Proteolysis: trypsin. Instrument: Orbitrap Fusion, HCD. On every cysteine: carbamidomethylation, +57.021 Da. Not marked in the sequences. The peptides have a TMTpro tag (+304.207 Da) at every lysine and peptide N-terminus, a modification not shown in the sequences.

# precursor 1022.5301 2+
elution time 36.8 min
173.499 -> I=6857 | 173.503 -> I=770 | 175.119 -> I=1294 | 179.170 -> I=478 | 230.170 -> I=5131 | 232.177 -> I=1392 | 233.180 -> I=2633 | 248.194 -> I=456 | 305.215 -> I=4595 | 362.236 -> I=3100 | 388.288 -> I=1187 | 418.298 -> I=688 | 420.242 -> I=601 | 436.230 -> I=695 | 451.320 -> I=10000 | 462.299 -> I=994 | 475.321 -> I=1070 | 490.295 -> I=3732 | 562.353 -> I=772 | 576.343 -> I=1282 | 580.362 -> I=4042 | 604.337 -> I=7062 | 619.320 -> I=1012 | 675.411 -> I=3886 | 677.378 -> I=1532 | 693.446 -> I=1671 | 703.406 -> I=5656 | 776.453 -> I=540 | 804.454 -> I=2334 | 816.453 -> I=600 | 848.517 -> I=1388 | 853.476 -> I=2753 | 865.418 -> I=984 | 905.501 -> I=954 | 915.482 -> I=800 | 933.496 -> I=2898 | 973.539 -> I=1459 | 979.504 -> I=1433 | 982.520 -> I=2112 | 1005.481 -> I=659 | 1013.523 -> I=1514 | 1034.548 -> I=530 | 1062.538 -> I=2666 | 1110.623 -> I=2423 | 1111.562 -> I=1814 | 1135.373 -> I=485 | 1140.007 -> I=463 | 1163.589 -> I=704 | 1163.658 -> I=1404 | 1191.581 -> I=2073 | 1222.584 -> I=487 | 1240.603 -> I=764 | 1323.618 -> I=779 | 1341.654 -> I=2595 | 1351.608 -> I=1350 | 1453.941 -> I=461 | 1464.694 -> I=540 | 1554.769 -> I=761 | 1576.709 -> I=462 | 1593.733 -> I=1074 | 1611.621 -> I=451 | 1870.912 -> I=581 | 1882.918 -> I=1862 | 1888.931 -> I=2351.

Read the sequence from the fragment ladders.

The 2+ precursor at m/z 1022.5301 corresponds to a neutral mass of 2043.046 Da.

Start at 19.018 (water plus a proton) and follow the y series from the C-terminus:
y1 451.320: +432.302 = K(+304.21)
y2 580.362: +129.042 = E
y3 693.446: +113.084 = L/I
y4 853.476: +160.030 = C(+57.02)
y5 982.520: +129.044 = E
y6 1111.562: +129.042 = E
y7 1240.603: +129.041 = E
y8 1341.654: +101.051 = T
y10 1554.769: +213.115 = a gap, perhaps G + R, or N + V
MH+ - last y ion: 489.28 = a gap, perhaps A + N, or G + Q, after taking off the terminal +304.21

b series, read from the N-terminus, starting from a proton (1.007):
b1 362.236: +361.229 = G with the terminal +304.21
b2 490.295: +128.059 = Q
b3 604.337: +114.042 = N
b4 703.406: +99.069 = V
b5 804.454: +101.048 = T
b6 933.496: +129.042 = E
b7 1062.538: +129.042 = E
b8 1191.581: +129.043 = E
b9 1351.608: +160.027 = C(+57.02)
b10 1464.694: +113.086 = L/I
b11 1593.733: +129.039 = E
Last b ion to whole peptide (MH+, less water): 432.31 = K(+304.21)

Calculated mass 2043.044 Da; matched peptide GQNVTEEECLEK. Note that the steps do not separate L from I.

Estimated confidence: 99%
Labelled peaks:
| m/z | ion |
|---|---|
| 451.320 | y1 |
| 604.337 | b3 |
| 703.406 | b4 |
| 305.215 | intact tag |
| 580.362 | y2 |
| 675.411 | a4 |
| 490.295 | b2 |
| 362.236 | b1 |
| 933.496 | b6 |
| 853.476 | y4 |
| 1062.538 | b7 |
| 1341.654 | y8 |
| 804.454 | b5 |
| 982.520 | y5 |
| 1191.581 | b8 |
| 1111.562 | y6 |
| 693.446 | y3 |
| 1013.523 | precursor-H2O^2+ |
| 1351.608 | b9 |
| 576.343 | a3 |
| 1593.733 | b11 |
| 462.299 | a2 |
| 905.501 | a6 |
| 915.482 | b6-H2O |
| 1323.618 | a9 |
| 562.353 | y2-H2O |
| 1240.603 | y7 |
| 1554.769 | y10 |
| 1163.589 | a8 |
| 776.453 | a5 |
| 1464.694 | b10 |
| 1034.548 | a7 |
| 1222.584 | y7-H2O |
| 1576.709 | b11-NH3 |